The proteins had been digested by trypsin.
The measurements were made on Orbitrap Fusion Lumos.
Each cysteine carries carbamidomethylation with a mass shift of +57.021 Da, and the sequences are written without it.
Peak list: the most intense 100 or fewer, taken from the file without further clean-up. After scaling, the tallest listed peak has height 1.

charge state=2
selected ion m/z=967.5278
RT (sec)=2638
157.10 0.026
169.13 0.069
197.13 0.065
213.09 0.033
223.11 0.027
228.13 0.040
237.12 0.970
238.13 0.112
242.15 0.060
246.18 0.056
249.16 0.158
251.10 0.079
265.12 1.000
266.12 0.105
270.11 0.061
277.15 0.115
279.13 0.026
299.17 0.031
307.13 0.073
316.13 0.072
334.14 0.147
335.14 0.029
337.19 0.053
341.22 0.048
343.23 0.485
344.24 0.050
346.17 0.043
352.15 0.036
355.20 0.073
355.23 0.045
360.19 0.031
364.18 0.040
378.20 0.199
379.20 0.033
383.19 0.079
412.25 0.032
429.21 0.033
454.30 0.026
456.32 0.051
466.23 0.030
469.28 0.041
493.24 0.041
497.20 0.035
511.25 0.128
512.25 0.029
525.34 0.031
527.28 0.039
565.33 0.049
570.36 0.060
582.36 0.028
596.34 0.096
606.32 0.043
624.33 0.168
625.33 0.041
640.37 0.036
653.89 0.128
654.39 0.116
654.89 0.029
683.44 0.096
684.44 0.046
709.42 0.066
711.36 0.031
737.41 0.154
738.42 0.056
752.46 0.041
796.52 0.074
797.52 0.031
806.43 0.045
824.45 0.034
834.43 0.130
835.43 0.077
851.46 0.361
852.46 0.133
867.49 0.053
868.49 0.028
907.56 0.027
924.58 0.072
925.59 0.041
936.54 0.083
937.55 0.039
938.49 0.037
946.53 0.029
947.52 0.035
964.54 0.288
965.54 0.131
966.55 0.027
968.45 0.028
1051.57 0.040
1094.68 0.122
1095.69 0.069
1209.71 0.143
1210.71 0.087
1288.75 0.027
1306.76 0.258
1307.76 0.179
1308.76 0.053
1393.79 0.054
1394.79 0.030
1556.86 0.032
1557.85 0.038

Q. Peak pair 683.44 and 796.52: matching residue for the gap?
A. The spacing of 113.08 matches leucine or isoleucine (L/I), whose residue mass is 113.08.

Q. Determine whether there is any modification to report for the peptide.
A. Yes, this peptide has deamidation on N7.

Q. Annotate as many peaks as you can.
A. 246.18 [y2 +VK], 343.23 [y3 +P], 456.32 [y4 +I], 570.36 [y5 +N], 683.44 [y6 +L], 796.52 [y7 +L], 924.58 [y8 +Q], 1094.68 [y10 +GI], 1209.71 [y11 +N(deam)], 1306.76 [y12 +P], 653.89 [y12++], 1393.79 [y13 +S], 1556.86 [y14 +Y], 265.12 [b2 +TY], 378.20 [b3 +I], 907.56 [y8-NH3], 360.19 [b3-H2O], 237.12 [a2], 169.13 [internal PV-CO], 197.13 [internal PV], 213.09 [internal PN(deam)], 223.11 [internal YS-CO], 228.13 [internal LN], 242.15 [internal IQ], 249.16 [internal YI-CO], 251.10 [internal YS], 270.11 [internal PN(deam)G], 277.15 [internal YI], 299.17 [internal GIQ], 341.22 [internal LLN], 346.17 [internal IYS-H2O], 355.23 [internal IQL], 364.18 [internal IYS], 383.19 [internal PN(deam)GI], 412.25 [internal GIQL], 454.30 [internal LLNI], 469.28 [internal QLLN], 511.25 [internal PN(deam)GIQ], 624.33 [internal PN(deam)GIQL], 238.13 [a2 isotope], 266.12 [b2 isotope], 344.24 [y3 isotope], 379.20 [b3 isotope], 512.25 [internal PN(deam)GIQ isotope], 625.33 [internal PN(deam)GIQL isotope], 654.39 [y12++ isotope], 654.89 [y12++ 2nd isotope], 684.44 [y6 isotope], 797.52 [y7 isotope], 925.59 [y8 isotope], 1095.69 [y10 isotope], 1210.71 [y11 isotope], 1307.76 [y12 isotope], 1308.76 [y12 2nd isotope], 1394.79 [y13 isotope]

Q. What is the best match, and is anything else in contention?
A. TYIYSPN(deam)GIQLLNIPVK, probability 0.99

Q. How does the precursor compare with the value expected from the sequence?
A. Error in ppm: -7.8 (calculated m/z 967.5353).

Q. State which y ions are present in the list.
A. y2, y3, y4, y5, y6, y7, y8, y10, y11, y12, y13 and y14.

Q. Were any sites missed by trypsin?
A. No.

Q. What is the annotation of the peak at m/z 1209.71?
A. Ion y11 is the peak at m/z 1209.71: the last 11 residues (NGIQLLNIPVK), charge 1+.